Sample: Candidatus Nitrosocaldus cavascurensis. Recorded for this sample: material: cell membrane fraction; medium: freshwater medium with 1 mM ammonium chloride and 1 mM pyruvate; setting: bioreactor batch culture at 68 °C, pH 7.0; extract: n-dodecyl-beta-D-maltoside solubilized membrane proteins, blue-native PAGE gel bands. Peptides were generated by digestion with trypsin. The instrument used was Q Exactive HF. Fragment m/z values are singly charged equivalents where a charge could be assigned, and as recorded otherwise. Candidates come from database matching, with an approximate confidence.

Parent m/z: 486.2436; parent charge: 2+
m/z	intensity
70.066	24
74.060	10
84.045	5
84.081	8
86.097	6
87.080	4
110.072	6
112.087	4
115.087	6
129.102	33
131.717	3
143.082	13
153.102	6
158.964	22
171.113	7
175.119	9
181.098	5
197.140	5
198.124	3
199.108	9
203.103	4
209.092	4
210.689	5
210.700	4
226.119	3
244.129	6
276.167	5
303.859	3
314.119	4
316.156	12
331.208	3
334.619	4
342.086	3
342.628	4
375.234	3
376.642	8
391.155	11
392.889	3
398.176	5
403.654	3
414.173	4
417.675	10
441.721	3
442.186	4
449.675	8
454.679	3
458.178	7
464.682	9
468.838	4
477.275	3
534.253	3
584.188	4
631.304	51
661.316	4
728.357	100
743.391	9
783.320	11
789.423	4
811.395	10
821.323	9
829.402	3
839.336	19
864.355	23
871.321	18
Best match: AATPPEETR 99%
Modified residues: none
Theoretical neutral mass: 970.4720 Da
Intensity explained: 47%
From protein: Cupredoxin (NCAV_1650, A0A2K5AT37)
Organism: Candidatus Nitrosocaldus
Specificity: one end was not made by the enzyme
Peaks accounted for:
70.066	24	imm P
74.060	10	imm T
84.045	5	imm E-H2O
84.081	8	?
86.097	6	?
87.080	4	?
110.072	6	?
112.087	4	imm R-NH3
115.087	6	a2+
129.102	33	?
131.717	3	?
143.082	13	b2+
153.102	6	?
158.964	22	?
171.113	7	int(TP-CO)
175.119	9	y1+
181.098	5	int(TP-H2O)
197.140	5	?
198.124	3	?
199.108	9	int(TP)
203.103	4	?
209.092	4	?
210.689	5	?
210.700	4	?
226.119	3	b3-H2O+
244.129	6	b3+
276.167	5	y2+
303.859	3	?
314.119	4	?
316.156	12	y5++
331.208	3	?
334.619	4	?
342.086	3	?
342.628	4	?
375.234	3	?
376.642	8	?
391.155	11	?
392.889	3	?
398.176	5	?
403.654	3	?
414.173	4	?
417.675	10	?
441.721	3	y8-H2O++
442.186	4	?
449.675	8	?
454.679	3	?
458.178	7	?
464.682	9	?
468.838	4	?
477.275	3	?
534.253	3	y4+
584.188	4	?
631.304	51	y5+
661.316	4	?
728.357	100	y6+
743.391	9	?
783.320	11	?
789.423	4	?
811.395	10	y7-H2O+
821.323	9	?
829.402	3	y7+
839.336	19	?
864.355	23	?
871.321	18	?